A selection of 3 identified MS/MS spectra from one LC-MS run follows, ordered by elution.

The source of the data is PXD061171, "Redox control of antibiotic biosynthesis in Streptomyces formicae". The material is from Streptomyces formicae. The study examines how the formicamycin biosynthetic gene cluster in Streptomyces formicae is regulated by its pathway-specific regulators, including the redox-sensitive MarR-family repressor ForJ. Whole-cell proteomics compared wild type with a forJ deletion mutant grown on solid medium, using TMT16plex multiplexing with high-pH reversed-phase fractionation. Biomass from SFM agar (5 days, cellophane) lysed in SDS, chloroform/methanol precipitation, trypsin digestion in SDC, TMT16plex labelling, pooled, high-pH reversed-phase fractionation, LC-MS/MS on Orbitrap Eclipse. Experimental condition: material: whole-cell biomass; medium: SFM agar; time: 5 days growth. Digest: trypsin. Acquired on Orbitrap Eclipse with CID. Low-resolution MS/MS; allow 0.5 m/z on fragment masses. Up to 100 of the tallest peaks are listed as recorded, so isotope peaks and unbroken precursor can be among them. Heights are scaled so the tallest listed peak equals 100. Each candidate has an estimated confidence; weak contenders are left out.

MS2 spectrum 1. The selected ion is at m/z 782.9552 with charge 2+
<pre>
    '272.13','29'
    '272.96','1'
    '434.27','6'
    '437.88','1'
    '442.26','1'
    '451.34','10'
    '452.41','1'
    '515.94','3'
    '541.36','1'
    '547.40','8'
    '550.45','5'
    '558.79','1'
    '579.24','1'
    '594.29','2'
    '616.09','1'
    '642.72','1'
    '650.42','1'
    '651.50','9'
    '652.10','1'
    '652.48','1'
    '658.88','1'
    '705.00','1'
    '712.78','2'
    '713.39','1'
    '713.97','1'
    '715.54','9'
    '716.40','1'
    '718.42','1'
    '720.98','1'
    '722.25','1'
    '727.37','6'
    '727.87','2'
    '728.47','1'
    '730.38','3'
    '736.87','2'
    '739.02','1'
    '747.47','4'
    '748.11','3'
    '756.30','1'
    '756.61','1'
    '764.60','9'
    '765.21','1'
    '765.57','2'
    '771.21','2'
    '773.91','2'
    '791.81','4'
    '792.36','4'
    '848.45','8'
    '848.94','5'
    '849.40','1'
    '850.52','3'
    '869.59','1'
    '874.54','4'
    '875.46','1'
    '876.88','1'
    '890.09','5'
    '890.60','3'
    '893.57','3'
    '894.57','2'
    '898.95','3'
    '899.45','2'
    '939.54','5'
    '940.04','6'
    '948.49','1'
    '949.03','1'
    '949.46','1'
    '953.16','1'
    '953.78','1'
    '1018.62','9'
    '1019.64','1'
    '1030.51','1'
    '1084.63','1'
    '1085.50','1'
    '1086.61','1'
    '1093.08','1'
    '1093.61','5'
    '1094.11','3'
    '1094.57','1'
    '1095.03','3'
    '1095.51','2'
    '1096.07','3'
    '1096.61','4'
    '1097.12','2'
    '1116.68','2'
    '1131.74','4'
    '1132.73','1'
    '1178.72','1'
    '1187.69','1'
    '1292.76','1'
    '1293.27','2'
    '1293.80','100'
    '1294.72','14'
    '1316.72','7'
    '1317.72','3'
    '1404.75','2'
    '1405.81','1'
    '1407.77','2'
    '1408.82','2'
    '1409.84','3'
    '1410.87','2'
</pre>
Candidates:
* (tmtpro)-ELPAPGPVLDPR (95%)
Calculated mass: 1563.8945 Da
Backbone bonds with an ion: 4 of 11
Residues the ladder does not order: P3-A4, P5-D10, P11-R12
Marked peaks:
y2: 272.13
b1: 434.27
b2: 547.40
b4: 715.54
b4 isotope: 716.40
y8: 850.52
y10: 1018.62
y10 isotope: 1019.64
y11: 1131.74
y11 isotope: 1132.73
b10: 1293.80
b10 isotope: 1294.72

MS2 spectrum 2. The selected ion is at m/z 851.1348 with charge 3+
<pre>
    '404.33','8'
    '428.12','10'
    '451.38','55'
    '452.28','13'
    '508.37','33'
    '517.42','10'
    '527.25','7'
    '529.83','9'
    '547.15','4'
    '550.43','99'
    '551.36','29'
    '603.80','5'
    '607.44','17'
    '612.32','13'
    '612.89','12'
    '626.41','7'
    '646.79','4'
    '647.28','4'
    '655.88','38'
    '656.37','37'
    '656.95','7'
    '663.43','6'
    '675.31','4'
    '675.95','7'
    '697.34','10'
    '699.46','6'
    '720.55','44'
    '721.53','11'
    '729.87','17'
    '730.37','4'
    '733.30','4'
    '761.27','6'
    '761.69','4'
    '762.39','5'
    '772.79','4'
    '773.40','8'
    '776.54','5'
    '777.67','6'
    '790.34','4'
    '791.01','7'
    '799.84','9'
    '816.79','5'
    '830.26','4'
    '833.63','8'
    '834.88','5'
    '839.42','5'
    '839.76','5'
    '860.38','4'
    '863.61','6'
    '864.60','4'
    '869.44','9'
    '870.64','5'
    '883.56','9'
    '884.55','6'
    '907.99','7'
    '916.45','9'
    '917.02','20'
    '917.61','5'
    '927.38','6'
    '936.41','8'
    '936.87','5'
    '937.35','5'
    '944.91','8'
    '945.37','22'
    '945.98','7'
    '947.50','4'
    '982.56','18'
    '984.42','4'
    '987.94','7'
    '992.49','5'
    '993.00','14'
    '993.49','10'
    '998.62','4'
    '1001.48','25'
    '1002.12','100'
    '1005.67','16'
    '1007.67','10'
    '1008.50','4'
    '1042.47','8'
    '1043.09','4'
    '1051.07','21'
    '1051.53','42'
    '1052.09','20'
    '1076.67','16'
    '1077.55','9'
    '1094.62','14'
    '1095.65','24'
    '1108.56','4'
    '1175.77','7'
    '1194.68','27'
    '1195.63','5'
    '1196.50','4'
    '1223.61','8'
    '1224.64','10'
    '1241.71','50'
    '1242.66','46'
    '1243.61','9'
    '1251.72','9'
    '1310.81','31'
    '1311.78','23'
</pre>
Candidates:
* (tmtpro)-VLGTTSGSSFPTNDYGIVK(tmtpro) (99%)
Calculated mass: 2550.3827 Da
Backbone bonds with an ion: 14 of 18
Residues the ladder does not order: G3-T5, G7-S8, T12-N13
Marked peaks:
b1: 404.33
y1: 451.38
y1 isotope: 452.28
b2: 517.42
y2: 550.43
y2 isotope: 551.36
y8++: 607.44
y9++: 655.88
y3: 663.43
y4: 720.55
y4 isotope: 721.53
y10++: 729.87
y11++: 773.40
b5: 776.54
b6: 863.61
b6 isotope: 864.60
y5: 883.56
y5 isotope: 884.55
b15++: 916.45
y6: 998.62
b17++: 1001.48
b8: 1007.67
b8 isotope: 1008.50
b18++: 1051.53
b9-H2O: 1076.67
b9-H2O isotope: 1077.55
b9: 1094.62
y7-NH3: 1095.65
b10: 1241.71
b10 isotope: 1242.66
y9: 1310.81
y9 isotope: 1311.78

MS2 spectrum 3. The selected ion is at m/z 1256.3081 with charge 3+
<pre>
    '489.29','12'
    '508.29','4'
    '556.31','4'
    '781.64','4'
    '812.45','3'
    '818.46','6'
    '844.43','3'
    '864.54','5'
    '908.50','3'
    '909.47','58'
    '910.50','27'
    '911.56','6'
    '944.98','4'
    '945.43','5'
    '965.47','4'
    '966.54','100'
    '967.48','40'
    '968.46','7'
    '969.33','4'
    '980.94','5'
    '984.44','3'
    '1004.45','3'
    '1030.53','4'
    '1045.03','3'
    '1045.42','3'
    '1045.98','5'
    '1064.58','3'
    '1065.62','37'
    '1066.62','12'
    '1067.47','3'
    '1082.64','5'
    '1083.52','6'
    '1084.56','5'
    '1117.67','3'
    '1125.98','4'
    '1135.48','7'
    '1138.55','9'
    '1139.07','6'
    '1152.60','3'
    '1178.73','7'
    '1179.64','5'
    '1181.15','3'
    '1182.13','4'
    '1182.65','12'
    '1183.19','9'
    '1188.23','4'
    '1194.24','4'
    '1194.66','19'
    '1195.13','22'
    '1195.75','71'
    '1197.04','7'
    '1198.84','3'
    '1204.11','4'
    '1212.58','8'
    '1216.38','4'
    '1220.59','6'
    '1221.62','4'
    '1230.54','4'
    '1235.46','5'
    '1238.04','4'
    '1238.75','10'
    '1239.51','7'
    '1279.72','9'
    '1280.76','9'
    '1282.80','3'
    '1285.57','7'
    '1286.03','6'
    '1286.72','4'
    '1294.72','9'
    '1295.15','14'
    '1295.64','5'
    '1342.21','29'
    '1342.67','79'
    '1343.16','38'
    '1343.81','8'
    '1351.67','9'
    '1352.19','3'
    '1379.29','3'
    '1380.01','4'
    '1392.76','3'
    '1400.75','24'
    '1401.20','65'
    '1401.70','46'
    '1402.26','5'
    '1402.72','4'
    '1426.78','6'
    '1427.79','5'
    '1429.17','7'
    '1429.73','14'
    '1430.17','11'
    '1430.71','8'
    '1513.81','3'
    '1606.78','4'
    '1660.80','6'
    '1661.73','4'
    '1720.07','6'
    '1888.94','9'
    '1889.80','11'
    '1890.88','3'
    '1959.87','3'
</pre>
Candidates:
* (tmtpro)-YADGTTAVDDLSFEVAEGELVTLVGPSGC(cam)GK(tmtpro) picked at isotope +1 (99%)
Calculated mass: 3764.8952 Da
Backbone bonds with an ion: 14 of 30
Residues the ladder does not order: Y1-A7, D9-L11, E14-V15, E17-L20, P26-C29, G30-K31
Marked peaks:
y2: 508.29
y6: 909.47
y6 isotope: 910.50
b15++: 944.98
y7: 966.54
y7 isotope: 967.48
b7: 984.44
y8: 1065.62
y8 isotope: 1066.62
b8: 1083.52
b8 isotope: 1084.56
y9: 1178.73
y9 isotope: 1179.64
b20++: 1194.66
y10: 1279.72
b22++: 1294.72
y23++: 1342.67
b23++: 1351.67
b24++: 1401.20
b11: 1426.78
b11 isotope: 1427.79
b12: 1513.81
b13: 1660.80
b13 isotope: 1661.73
b15: 1888.94
b15 isotope: 1889.80
b16: 1959.87